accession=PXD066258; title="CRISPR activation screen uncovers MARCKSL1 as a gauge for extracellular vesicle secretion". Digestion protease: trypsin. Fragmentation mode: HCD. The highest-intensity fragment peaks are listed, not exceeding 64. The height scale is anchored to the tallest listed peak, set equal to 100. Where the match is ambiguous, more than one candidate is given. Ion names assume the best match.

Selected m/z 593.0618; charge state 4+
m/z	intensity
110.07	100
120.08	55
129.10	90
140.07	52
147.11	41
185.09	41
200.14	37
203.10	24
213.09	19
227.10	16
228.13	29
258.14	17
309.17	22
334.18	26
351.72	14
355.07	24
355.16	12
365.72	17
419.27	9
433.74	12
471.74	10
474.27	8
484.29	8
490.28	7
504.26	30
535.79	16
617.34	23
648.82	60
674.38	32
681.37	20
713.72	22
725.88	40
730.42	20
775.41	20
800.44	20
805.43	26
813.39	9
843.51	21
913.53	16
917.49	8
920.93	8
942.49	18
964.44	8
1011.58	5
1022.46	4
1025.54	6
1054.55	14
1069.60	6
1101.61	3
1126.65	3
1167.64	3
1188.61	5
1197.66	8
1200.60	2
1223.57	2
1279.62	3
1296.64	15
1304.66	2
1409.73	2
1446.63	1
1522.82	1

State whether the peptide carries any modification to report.
No reportable modification.

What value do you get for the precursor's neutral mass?
Applying (m/z − 1.00728) × 4 yields 2368.218 Da.

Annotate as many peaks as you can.
m/z 147.11: y1 +K
m/z 474.27: y4 +AQQ
m/z 674.38: y6 +SL
m/z 805.43: y7 +M
m/z 942.49: y8 +H
m/z 471.74: y8²⁺
m/z 1296.64: y11 +PEQ
m/z 648.82: y11²⁺
m/z 1409.73: y12 +L
m/z 1522.82: y13 +I
m/z 681.37: y18³⁺
m/z 713.72: y19³⁺ +P
m/z 129.10: y1-H2O
m/z 258.14: y2-NH3
m/z 1279.62: y11-NH3
m/z 213.09: b2-H2O
m/z 203.10: a2
m/z 355.16: int. PEQ
m/z 504.26: int. PPTAH
m/z 617.34: int. PPTAHL
m/z 110.07: imm(H)

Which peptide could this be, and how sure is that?
ETPPTAHLILPEQHMSLAQQK [high]

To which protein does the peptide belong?
Ankyrin repeat and KH domain-containing protein 1 (ANKHD1, Q8IWZ3), residues 1552 to 1572.

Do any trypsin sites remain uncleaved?
The peptide contains none.